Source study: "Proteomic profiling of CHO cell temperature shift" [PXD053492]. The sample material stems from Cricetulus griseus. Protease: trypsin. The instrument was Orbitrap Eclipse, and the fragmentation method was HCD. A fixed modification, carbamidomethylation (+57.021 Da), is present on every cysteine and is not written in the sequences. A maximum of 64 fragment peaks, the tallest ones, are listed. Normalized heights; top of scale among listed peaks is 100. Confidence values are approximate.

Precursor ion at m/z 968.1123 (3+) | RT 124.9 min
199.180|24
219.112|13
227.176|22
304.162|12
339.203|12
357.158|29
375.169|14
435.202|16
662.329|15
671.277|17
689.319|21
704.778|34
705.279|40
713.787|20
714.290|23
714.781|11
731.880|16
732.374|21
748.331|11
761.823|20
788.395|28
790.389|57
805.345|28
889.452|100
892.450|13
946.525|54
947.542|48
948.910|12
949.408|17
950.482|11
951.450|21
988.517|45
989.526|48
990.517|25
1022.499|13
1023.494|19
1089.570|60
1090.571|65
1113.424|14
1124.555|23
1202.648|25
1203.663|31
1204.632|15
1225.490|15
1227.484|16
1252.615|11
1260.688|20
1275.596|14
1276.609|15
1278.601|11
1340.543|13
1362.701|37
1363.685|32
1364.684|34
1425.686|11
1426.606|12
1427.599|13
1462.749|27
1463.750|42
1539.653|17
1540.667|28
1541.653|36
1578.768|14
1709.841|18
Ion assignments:
889.452  y7
1090.571  y9 isotope
1089.570  y9
790.389  y6
989.526  y8 isotope
988.517  y8
705.279  b12-NH3^2+
1362.701  y11
704.778  b12-H2O^2+
357.158  int(CLT-H2O)
1540.667  b13 isotope
1202.648  y10
714.290  b12^2+ isotope
713.787  b12^2+
761.823  b13-NH3^2+
949.408  b16-NH3^2+ isotope
1539.653  b13
435.202  y3
662.329  y5
1225.490  b10
375.169  int(CLT)
304.162  y2
948.910  b16-NH3^2+
Peptide: MGFCTDREDINSLCLTVVQNLMER isolated at M+1
Confidence in the match: 0.80
Could also be: MGFCTDREDIN[+0.9840]SLCLTVVQNLMER (confidence 0.05)
The extra dalton could be deamidation or an isotope peak.
Measured neutral mass: 2901.315 Da (M+1 peak)